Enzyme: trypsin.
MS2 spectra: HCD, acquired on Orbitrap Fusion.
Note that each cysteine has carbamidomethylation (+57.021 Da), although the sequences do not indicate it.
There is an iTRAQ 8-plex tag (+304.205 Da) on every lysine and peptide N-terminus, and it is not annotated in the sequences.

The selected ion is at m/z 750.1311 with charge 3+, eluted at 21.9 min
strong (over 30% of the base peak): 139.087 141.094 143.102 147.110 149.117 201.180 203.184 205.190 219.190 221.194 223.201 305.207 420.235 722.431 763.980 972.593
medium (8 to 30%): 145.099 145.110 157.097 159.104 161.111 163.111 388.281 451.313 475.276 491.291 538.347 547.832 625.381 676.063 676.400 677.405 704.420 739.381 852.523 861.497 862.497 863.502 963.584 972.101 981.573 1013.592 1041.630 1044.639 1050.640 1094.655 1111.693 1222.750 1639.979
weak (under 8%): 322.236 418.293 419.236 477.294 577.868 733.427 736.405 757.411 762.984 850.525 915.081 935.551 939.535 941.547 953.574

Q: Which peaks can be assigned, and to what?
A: 722.431 [y4] | 420.235 [b1] | 763.980 [b5++] | 981.573 [b3] | 491.291 [b3++] | 451.313 [y1] | 1094.655 [b4] | 538.347 [y2] | 852.523 [b2] | 625.381 [y3] | 547.832 [b4++] | 704.420 [y4-H2O] | 915.081 [y8++] | 577.868 [y5++] | 953.574 [a3]

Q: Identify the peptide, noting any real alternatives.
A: DKEIKPSSK - 99%

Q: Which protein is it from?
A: Titin (A0A8D0P1X1), residues 2519 to 2527; number of other genes with the same peptide: 31.

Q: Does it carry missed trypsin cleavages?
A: Cleavage was missed after K2, for a total of 1.

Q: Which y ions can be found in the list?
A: y1, y2, y3, y4, y5 and y8.

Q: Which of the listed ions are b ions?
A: b1, b2, b3, b4 and b5.